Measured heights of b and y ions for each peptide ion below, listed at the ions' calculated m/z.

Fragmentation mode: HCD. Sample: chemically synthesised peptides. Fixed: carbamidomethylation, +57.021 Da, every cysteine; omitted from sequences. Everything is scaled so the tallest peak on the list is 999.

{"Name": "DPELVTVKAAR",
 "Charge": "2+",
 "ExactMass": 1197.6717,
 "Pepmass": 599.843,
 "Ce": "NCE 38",
 "MZ": [175.119, 213.087, 246.156, 317.193, 323.206, 342.130, 372.740, 429.282, 445.288, 455.214, 493.803, 542.330, 544.357, 554.282, 645.404, 744.473, 857.557, 986.599],
 "relInt": [190, 420, 40, 90, 80, 999, 30, 40, 240, 220, 40, 110, 240, 70, 969, 909, 410, 220],
 "annotation": ["y1", "b2", "y2", "y3", "y6^2", "b3", "y7^2", "y8^2", "y4", "b4", "y9^2", "y10^2", "y5", "b5", "y6", "y7", "y8", "y9"]}

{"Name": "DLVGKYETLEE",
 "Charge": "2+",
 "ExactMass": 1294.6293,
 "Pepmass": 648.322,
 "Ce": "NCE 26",
 "MZ": [148.060, 229.118, 277.103, 328.187, 385.208, 390.187, 453.732, 491.235, 510.274, 513.303, 534.266, 620.277, 676.366, 783.341, 805.409, 906.457, 911.436, 968.457, 1019.541, 1067.526, 1148.583],
 "relInt": [598, 999, 371, 237, 41, 82, 51, 72, 21, 51, 165, 21, 62, 31, 185, 422, 41, 752, 494, 453, 185],
 "annotation": ["y1", "b2", "y2", "b3", "b4", "y3", "b8^2", "y4", "b9^2", "b5", "y9^2", "y5", "b6", "y6", "b7", "b8", "y7", "y8", "b9", "y9", "b10"]}

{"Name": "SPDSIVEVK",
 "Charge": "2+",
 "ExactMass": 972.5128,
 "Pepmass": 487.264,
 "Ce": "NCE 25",
 "MZ": [147.113, 185.092, 246.181, 300.119, 375.224, 387.151, 395.221, 443.748, 474.292, 500.235, 587.376, 599.304, 674.408, 728.346, 789.435, 827.415, 886.488],
 "relInt": [90, 210, 230, 130, 70, 70, 10, 999, 190, 40, 110, 40, 220, 80, 490, 20, 40],
 "annotation": ["y1", "b2", "y2", "b3", "y3", "b4", "y7^2", "y8^2", "y4", "b5", "y5", "b6", "y6", "b7", "y7", "b8", "y8"]}

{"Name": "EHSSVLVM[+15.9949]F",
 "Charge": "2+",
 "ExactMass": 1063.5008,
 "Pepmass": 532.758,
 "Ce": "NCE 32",
 "MZ": [166.086, 221.090, 267.109, 313.122, 327.166, 354.141, 376.701, 412.190, 441.173, 540.241, 653.325, 752.394, 899.429],
 "relInt": [480, 60, 360, 719, 30, 110, 30, 70, 80, 430, 999, 659, 50],
 "annotation": ["y1", "b4^2", "b2", "y2", "b6^2", "b3", "b7^2", "y3", "b4", "b5", "b6", "b7", "b8"]}

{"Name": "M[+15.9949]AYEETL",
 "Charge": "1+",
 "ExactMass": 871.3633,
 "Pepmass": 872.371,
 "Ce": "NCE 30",
 "MZ": [132.102, 219.080, 233.150, 382.143, 511.186, 640.228, 741.276],
 "relInt": [50, 689, 80, 999, 290, 130, 60],
 "annotation": ["y1", "b2", "y2", "b3", "b4", "b5", "b6"]}

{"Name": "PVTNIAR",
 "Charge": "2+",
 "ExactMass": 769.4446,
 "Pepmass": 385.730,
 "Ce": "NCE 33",
 "MZ": [175.119, 197.128, 246.156, 359.240, 473.283, 574.331],
 "relInt": [529, 40, 80, 100, 490, 999],
 "annotation": ["y1", "b2", "y2", "y3", "y4", "y5"]}

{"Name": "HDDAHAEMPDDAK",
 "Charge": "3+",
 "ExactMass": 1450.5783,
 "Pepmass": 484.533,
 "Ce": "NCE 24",
 "MZ": [147.113, 218.150, 253.093, 273.132, 288.612, 324.130, 333.177, 338.652, 368.120, 388.652, 438.692, 439.157, 448.204, 454.172, 502.698, 507.221, 542.740, 545.257, 560.212, 576.216, 600.253, 617.725, 647.253, 653.244, 657.767, 676.297, 776.296, 805.340, 876.377, 907.336],
 "relInt": [140, 699, 70, 20, 579, 280, 120, 20, 200, 689, 10, 180, 10, 360, 20, 50, 280, 340, 140, 130, 50, 999, 50, 110, 190, 210, 110, 200, 210, 210],
 "annotation": ["y1", "y2", "b2", "y5^2", "b5^2", "b6^2", "y3", "y6^2", "b3", "b7^2", "y8^2", "b4", "y4", "b8^2", "b9^2", "y9^2", "y10^2", "y5", "b10^2", "b5", "y11^2", "b11^2", "b6", "b12^2", "y12^2", "y6", "b7", "y7", "y8", "b8"]}

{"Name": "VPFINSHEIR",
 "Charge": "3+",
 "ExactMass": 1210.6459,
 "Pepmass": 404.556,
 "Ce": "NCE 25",
 "MZ": [175.119, 197.128, 277.656, 288.203, 321.172, 378.193, 417.246, 434.735, 508.270, 554.305, 556.796, 641.337, 755.379, 868.464, 1015.532],
 "relInt": [29, 86, 29, 143, 29, 171, 114, 428, 828, 86, 999, 143, 371, 200, 57],
 "annotation": ["y1", "b2", "y4^2", "y2", "y5^2", "y6^2", "y3", "y7^2", "y8^2", "y4", "y9^2", "y5", "y6", "y7", "y8"]}

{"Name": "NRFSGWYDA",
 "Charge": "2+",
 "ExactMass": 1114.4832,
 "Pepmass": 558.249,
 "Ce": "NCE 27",
 "MZ": [205.082, 271.151, 368.145, 374.680, 418.220, 456.212, 505.252, 513.725, 562.273, 748.353, 911.416, 1026.443],
 "relInt": [470, 60, 110, 100, 40, 50, 100, 60, 160, 999, 639, 110],
 "annotation": ["y2", "b2", "y3", "b6^2", "b3", "b7^2", "b4", "b8^2", "b5", "b6", "b7", "b8"]}

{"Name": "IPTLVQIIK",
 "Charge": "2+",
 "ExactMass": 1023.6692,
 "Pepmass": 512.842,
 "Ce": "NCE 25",
 "MZ": [147.113, 211.144, 312.192, 407.773, 456.300, 501.340, 600.408, 652.403, 713.492, 765.487, 814.540, 911.592],
 "relInt": [20, 60, 20, 20, 999, 20, 60, 20, 50, 20, 170, 130],
 "annotation": ["y1", "b2", "b3", "y7^2", "y8^2", "y4", "y5", "b6", "y6", "b7", "y7", "y8"]}

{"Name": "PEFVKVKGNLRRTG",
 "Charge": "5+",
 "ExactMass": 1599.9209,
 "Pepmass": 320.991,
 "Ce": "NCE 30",
 "MZ": [177.087, 227.103, 295.845, 301.690, 333.188, 334.205, 350.705, 358.712, 371.554, 374.171, 376.904, 387.222, 409.926, 443.263, 451.270, 458.949, 473.239, 500.804, 564.852, 614.386, 885.519],
 "relInt": [20, 659, 20, 160, 70, 50, 30, 190, 90, 260, 170, 729, 50, 120, 999, 40, 30, 949, 300, 30, 20],
 "annotation": ["y2", "b2", "b8^3", "y5^2", "y3", "y9^3", "b6^2", "y6^2", "b10^3", "b3", "y10^3", "y7^2", "y11^3", "b8^2", "y8^2", "y12^3", "b4", "y9^2", "y10^2", "y11^2", "b8"]}

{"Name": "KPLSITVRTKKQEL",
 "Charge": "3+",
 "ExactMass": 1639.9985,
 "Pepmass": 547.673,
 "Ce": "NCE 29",
 "MZ": [132.102, 226.155, 389.203, 517.298, 551.833, 562.861, 608.375, 626.909, 651.891, 690.938, 708.433, 756.959, 902.542, 1102.658, 1124.715, 1302.774],
 "relInt": [40, 30, 20, 20, 20, 40, 30, 80, 150, 60, 180, 999, 20, 20, 20, 20],
 "annotation": ["y1", "b2", "y3", "y4", "y9^2", "b10^2", "y10^2", "b11^2", "y11^2", "b12^2", "y12^2", "y13^2", "y7", "y9", "b10", "y11"]}

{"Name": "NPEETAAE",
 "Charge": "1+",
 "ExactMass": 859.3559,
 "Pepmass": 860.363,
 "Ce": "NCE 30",
 "MZ": [212.103, 219.098, 341.146, 470.188, 571.236, 642.273, 713.310, 746.320],
 "relInt": [989, 180, 999, 969, 629, 559, 340, 250],
 "annotation": ["b2", "y2", "b3", "b4", "b5", "b6", "b7", "y7"]}

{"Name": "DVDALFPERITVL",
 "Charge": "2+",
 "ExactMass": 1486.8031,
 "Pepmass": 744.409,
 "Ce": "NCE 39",
 "MZ": [132.102, 215.103, 231.170, 330.130, 401.167, 414.253, 514.251, 601.403, 730.446, 827.499, 974.567, 1043.516, 1087.651, 1158.688, 1273.715],
 "relInt": [30, 470, 50, 999, 480, 10, 60, 90, 20, 709, 420, 20, 110, 50, 20],
 "annotation": ["y1", "b2", "y2", "b3", "b4", "y7^2", "b5", "y5", "y6", "y7", "y8", "b9", "y9", "y10", "y11"]}